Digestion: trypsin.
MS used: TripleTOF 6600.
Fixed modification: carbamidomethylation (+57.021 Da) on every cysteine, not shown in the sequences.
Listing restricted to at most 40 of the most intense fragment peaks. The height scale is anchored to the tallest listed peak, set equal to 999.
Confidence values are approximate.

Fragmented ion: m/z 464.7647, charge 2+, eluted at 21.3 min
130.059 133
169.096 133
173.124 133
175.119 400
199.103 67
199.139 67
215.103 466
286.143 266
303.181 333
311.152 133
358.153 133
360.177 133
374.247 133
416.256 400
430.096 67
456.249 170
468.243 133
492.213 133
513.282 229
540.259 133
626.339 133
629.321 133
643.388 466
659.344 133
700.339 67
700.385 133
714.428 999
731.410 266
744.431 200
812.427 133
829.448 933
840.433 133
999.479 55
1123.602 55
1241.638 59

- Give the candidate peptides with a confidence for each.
  * VDANLIQR (almost certain, 99%)

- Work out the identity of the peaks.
  175.119 [y1], 303.181 [y2], 416.256 [y3], 643.388 [y5], 714.428 [y6], 829.448 [y7], 215.103 [b2], 286.143 [b3], 626.339 [b6], 812.427 [y7-NH3], 456.249 [parent-NH3(2+)]

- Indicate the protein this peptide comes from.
  CC-NBS-LRR disease resistance protein (LOC101511364, A0A067XSU4), residues 36 to 43 (not unique: other genes encoding it, 3).

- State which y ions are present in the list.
  y1, y2, y3, y5, y6 and y7.